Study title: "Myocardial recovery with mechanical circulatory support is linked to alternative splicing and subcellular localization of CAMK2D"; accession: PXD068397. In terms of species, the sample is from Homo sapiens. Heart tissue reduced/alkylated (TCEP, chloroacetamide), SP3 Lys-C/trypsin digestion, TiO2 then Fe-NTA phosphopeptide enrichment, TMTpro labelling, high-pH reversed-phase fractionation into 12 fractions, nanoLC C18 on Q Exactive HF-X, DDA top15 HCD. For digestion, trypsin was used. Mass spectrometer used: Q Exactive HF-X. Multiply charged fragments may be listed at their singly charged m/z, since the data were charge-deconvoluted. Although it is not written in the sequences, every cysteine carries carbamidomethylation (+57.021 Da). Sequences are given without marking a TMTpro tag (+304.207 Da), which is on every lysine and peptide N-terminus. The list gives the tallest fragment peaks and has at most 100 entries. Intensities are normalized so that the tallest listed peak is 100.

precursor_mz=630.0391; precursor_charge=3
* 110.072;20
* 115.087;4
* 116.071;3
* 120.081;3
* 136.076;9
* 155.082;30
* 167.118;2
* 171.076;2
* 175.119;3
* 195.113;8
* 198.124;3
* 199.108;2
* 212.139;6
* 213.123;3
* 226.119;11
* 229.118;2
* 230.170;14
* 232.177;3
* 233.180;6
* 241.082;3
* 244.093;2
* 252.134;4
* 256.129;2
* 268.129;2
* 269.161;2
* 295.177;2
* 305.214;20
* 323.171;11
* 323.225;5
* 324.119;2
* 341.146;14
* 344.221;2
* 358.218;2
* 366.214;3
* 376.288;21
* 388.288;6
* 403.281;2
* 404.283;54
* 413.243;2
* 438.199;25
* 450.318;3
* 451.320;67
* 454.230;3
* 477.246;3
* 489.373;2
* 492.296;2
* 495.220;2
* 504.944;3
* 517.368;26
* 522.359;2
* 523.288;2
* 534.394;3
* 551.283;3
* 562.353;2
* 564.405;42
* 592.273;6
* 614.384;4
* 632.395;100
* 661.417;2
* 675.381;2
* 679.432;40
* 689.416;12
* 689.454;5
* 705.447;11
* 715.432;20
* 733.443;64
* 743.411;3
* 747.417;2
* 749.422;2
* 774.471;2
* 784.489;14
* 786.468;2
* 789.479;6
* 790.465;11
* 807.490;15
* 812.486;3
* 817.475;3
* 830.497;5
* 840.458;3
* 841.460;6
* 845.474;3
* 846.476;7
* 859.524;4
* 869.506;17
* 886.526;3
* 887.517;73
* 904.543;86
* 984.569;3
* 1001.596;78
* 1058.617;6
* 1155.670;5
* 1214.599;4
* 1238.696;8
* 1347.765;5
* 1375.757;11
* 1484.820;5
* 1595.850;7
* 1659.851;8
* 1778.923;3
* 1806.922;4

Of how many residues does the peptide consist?
The peptide has 12 residues.

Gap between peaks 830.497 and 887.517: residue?
Here the gap is 57.020, a match for glycine (G) with its residue mass of 57.021.

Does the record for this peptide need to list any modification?
No, there is none to report.

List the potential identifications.
1) VLDTPGPPQDLK (99%)

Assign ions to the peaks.
- internal-PG, 155.082
- internal-PP-CO, 167.118
- internal-PP, 195.113
- internal-PQ-CO, 198.124
- internal-TP, 199.108
- internal-PQ, 226.119
- internal-LD, 229.118
- internal-QD, 244.093
- internal-PGP, 252.134
- internal-TPG, 256.129
- whole tag, 305.214
- internal-PPQ, 323.171
- internal-PQD, 341.146
- a1, 376.288
- b1, 404.283
- internal-PPQD, 438.199
- y1, 451.320
- internal-PQDL, 454.230
- internal-PGPPQ, 477.246
- a2, 489.373
- y6-H2O 2+, 492.296
- b2, 517.368
- internal-PPQDL, 551.283
- y2, 564.405
- internal-PGPPQD, 592.273
- b3-H2O, 614.384
- b3, 632.395
- y3-H2O, 661.417
- y3, 679.432
- a4, 705.447
- b4-H2O, 715.432
- b4, 733.443
- y4-H2O, 789.479
- y4-NH3, 790.465
- y4, 807.490
- b5-H2O, 812.486
- b5, 830.497
- a6, 859.524
- b6-H2O, 869.506
- y5-H2O, 886.526
- b6, 887.517
- y5, 904.543
- b7, 984.569
- y6, 1001.596
- y7, 1058.617
- y8, 1155.670
- y11, 1484.820

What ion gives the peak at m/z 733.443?
The ion b4 accounts for m/z 733.443: the first 4 residues (VLDT), charge 1+.